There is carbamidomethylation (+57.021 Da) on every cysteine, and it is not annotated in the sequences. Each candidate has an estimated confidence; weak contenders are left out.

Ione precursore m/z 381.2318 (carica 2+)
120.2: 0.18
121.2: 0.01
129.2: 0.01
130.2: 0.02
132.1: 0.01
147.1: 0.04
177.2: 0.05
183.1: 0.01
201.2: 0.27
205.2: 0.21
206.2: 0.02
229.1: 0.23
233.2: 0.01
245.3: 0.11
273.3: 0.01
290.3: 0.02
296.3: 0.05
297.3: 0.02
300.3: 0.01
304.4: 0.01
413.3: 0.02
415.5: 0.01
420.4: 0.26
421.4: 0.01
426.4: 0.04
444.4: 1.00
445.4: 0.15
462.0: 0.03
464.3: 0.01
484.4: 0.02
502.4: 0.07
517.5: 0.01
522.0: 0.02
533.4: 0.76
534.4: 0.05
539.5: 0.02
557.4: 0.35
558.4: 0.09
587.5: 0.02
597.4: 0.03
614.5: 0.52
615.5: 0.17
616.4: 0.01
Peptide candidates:
1. FGLPSIK (99%)
Elemental formula: C37H60N8O9; Error: +0.9 ppm; Cleavages seen: 5 of 6; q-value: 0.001; Protein: Uncharacterized protein (B9G79_01550, A0A1Z3N4E2); Order not shown by the fragments: P4-S5
Fragment ions:
147.1  y1
444.4  y4
557.4  y5
614.5  y6
205.2  b2
502.4  b5
615.5  b6
426.4  y4-H2O
484.4  b5-H2O
177.2  a2
445.4  y4 isotope
558.4  y5 isotope
616.4  b6 isotope

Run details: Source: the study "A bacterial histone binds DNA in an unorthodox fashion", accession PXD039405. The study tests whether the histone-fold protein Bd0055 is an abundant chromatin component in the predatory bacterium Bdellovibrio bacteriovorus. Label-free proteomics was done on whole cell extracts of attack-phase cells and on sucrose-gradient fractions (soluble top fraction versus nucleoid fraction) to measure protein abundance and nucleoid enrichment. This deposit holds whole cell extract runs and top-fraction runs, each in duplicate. Sample details: organism: Bdellovibrio bacteriovorus; material: cells; extract: sucrose gradient top fraction (soluble cytosolic proteins); method: LTQ Orbitrap Velos, CID, 120 min stepped gradient. The proteins underwent trypsin digestion. The data were collected using CID fragmentation. Fragments were measured at unit resolution, so match them within 0.5 m/z.